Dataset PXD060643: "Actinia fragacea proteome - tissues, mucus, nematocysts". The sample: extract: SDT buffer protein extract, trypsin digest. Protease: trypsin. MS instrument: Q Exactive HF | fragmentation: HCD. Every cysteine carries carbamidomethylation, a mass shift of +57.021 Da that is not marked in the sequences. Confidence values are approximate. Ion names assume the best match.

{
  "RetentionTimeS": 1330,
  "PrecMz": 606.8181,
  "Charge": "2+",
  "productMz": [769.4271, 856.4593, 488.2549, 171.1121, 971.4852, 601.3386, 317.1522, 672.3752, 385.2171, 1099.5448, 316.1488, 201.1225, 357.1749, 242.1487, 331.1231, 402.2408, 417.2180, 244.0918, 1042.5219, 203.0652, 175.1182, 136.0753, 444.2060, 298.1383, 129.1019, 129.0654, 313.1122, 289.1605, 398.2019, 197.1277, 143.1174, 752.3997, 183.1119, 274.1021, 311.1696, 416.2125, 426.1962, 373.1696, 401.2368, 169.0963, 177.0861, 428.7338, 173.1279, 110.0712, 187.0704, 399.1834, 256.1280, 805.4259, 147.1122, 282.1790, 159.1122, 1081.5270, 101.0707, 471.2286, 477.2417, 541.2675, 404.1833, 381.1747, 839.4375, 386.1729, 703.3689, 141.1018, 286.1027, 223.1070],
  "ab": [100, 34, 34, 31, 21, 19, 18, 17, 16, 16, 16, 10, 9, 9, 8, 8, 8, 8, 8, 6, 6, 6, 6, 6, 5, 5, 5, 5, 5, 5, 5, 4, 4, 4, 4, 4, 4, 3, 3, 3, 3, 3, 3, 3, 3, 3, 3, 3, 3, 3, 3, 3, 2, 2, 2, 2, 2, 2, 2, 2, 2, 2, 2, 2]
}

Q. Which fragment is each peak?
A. y7 (769.4271) | y8 (856.4593) | y4 (488.2549) | b2 (171.1121) | y9 (971.4852) | y5 (601.3386) | y6 (672.3752) | y7 2+ (385.2171) | y11 (1099.5448) | b4 (357.1749) | b3 (242.1487) | int GADS (331.1231) | y3 (417.2180) | int GAD (244.0918) | y10 (1042.5219) | int DS (203.0652) | y1 (175.1182) | b5 (444.2060) | int GA (129.0654) | y2 (289.1605) | a2 (143.1174) | y7-NH3 (752.3997) | int ADS (274.1021) | a5 (416.2125) | b5-H2O (426.1962) | int PA (169.0963) | y8 2+ (428.7338) | int AD (187.0704) | int SPA (256.1280) | int PAI (282.1790) | y11-H2O (1081.5270) | imm Q (101.0707) | y4-NH3 (471.2286) | y9-H2O 2+ (477.2417) | y8-NH3 (839.4375) | int PA-CO (141.1018)

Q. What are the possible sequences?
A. LGADSPAIAQNR [99%]

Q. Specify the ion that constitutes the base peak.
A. The m/z 769.4271 peak is y7, meaning the last 7 residues (PAIAQNR), charge 1+.

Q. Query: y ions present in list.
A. y1, y2, y3, y4, y5, y6, y7, y8, y9, y10 and y11.